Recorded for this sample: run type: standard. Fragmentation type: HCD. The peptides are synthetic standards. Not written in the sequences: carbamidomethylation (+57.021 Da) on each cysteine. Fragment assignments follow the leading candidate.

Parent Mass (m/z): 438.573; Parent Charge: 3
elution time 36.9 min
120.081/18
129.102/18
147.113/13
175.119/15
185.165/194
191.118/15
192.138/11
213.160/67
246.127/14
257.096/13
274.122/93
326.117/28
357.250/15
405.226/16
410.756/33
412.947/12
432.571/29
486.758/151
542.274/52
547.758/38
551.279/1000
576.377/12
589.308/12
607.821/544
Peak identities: y1 +R at 175.119, y6++ at 405.226, y7++ +Y at 486.758, y8++ +E at 551.279, y9++ +L at 607.821, b2 +VL at 213.160, y8-H2O++ at 542.274, a2 at 185.165, prec-H2O+++ at 432.571
Peptide: VLEYMARLYR (very strong, 99%)
Chemical formula: C60H96N16O15S
Calculated mass: 1312.6962 Da
Intensity explained: 86%
Bonds covered: 5 of 9
Residues whose order the peaks leave open: M5-Y9